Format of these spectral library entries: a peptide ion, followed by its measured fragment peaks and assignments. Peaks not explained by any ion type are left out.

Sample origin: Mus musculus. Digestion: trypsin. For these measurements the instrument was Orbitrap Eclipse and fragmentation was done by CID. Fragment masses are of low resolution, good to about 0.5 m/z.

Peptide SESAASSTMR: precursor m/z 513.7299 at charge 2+
'175.17': 11 y1
'217.09': 26 b2
'304.04': 13 b3
'306.18': 14 y2
'446.12': 20 b5
'494.22': 11 y4
'504.70': 100 precursor-H2O++
'581.22': 34 y5
'652.35': 22 y6
'723.32': 14 y7
'810.35': 72 y8
'811.39': 9 y8 M+1
Estimated confidence: 0.99

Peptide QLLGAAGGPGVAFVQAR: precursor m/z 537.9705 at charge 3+
'310.66': 53 y5++
'455.28': 24 y4-H2O or a5
'461.28': 58 b11++
'472.74': 51 y9++
'473.35': 59 y4
'496.82': 100 b12++
'501.24': 25 y10++
'532.21': 35 precursor-H2O+++
'619.83': 52 b14++
'620.40': 90 y5
'629.36': 28 y14++
'691.41': 34 y6
'992.51': 17 b12
Estimated confidence: 0.99